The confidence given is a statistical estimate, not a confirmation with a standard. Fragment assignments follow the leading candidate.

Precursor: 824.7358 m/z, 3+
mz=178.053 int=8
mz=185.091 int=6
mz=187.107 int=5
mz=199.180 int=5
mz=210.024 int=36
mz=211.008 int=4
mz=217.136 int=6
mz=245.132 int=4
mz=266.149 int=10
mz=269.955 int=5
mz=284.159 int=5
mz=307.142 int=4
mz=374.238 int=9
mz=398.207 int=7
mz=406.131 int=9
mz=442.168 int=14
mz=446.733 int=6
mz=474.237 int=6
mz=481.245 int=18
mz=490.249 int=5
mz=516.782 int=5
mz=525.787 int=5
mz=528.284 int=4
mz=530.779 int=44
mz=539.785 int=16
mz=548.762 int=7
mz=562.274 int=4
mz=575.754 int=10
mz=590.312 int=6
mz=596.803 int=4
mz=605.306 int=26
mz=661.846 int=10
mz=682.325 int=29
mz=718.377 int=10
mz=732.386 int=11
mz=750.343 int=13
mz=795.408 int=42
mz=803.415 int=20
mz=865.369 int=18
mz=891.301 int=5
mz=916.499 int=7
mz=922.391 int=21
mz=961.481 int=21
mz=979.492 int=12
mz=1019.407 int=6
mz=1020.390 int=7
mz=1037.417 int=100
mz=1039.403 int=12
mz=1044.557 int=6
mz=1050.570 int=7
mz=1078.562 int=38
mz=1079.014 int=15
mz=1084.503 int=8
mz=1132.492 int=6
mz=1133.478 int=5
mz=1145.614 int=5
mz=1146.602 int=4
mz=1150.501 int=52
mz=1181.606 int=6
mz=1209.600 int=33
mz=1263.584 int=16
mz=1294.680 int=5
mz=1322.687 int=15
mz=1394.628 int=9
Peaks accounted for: {"185.091": "internal-PS", "187.107": "internal-SV", "217.136": "internal-ML-28", "245.132": "internal-ML", "266.149": "internal-PSV-18", "284.159": "internal-PSV", "374.238": "y3", "398.207": "b8^2+", "446.733": "b9^2+", "481.245": "b10-18^2+", "490.249": "b10^2+", "528.284": "internal-PSVML", "530.779": "b11-18^2+", "539.785": "b11^2+", "575.754": "y10^2+", "590.312": "y5", "605.306": "b12^2+", "661.846": "b13^2+", "682.325": "b7", "750.343": "y6", "795.408": "b8", "865.369": "y7", "922.391": "y8", "961.481": "b10-18", "979.492": "b10", "1019.407": "y9-18", "1020.390": "y9-17", "1037.417": "y9", "1050.570": "a11", "1078.562": "b11", "1132.492": "y10-18", "1133.478": "y10-17", "1150.501": "y10", "1181.606": "a12", "1209.600": "b12", "1263.584": "y11", "1322.687": "b13", "1394.628": "y12"}
Ranking:
- GRPNAADLPSVMLLN[Deamidated]GDC[Carbamidomethyl]SENLK	0.99
Mods: deamidation on N15 and carbamidomethylation on C18
Precursor error: +2.9 ppm
Matched intensity: 75%
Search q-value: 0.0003

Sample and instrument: The study covers Homo sapiens and Mus musculus. The protease used was trypsin. Instrument for these spectra: Q Exactive.